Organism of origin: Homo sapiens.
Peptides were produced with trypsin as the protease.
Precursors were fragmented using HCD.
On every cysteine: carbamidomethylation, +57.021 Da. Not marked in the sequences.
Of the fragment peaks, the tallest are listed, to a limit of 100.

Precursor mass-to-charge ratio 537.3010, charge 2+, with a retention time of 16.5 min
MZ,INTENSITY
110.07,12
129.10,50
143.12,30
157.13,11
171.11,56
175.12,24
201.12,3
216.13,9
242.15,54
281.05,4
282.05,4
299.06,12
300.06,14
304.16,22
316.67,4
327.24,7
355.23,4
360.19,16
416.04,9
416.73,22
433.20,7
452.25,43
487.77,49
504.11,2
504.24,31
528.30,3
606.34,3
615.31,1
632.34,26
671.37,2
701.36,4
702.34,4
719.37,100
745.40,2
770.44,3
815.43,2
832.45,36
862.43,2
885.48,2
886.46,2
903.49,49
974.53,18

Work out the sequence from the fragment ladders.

The precursor at m/z 537.3010 with charge 2+ has a neutral mass of 1072.587 Da.

y series, reading in from the C-terminus, initial value water plus a proton (19.018):
y1 175.12: +156.10 = R
y2 304.16: +129.04 = E
y3 433.20: +129.04 = E
y4 504.24: +71.04 = A
y5 632.34: +128.10 = K
y6 719.37: +87.03 = S
y7 832.45: +113.08 = L/I
y8 903.49: +71.04 = A
y9 974.53: +71.04 = A
Last y -> MH+ (whole peptide): 99.06 = V

The b ions, taken from the N-terminus, build up from a proton (1.007):
b2 171.11: +170.10 = tentatively A + V, or G + L/I, order unknown
b3 242.15: +71.04 = A
b4 355.23: +113.08 = L/I
b 770.44: +415.21 = a gap that this step does not resolve
From the last b ion to the whole peptide (MH+ - H2O): 285.14 = tentatively E + R, or V + W, order unknown

matched_peptide = VAALSKAEER; calculated_mass = 1072.588 Da. The mass differences alone cannot distinguish L from I.

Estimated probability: 0.99
Peaks accounted for: 719.37: y6, 171.11: b2, 242.15: b3, 903.49: y8, 487.77: y9^2+, 452.25: y8^2+, 832.45: y7, 504.24: y4, 143.12: a2, 632.34: y5, 175.12: y1, 304.16: y2, 416.73: y7^2+, 974.53: y9, 360.19: y6^2+, 216.13: int SK, 327.24: a4, 433.20: y3, 355.23: b4, 316.67: y5^2+, 702.34: y6-NH3, 701.36: y6-H2O, 201.12: int LS, 770.44: b8, 528.30: p-H2O^2+, 886.46: y8-NH3, 885.48: y8-H2O, 815.43: y7-NH3, 615.31: y5-NH3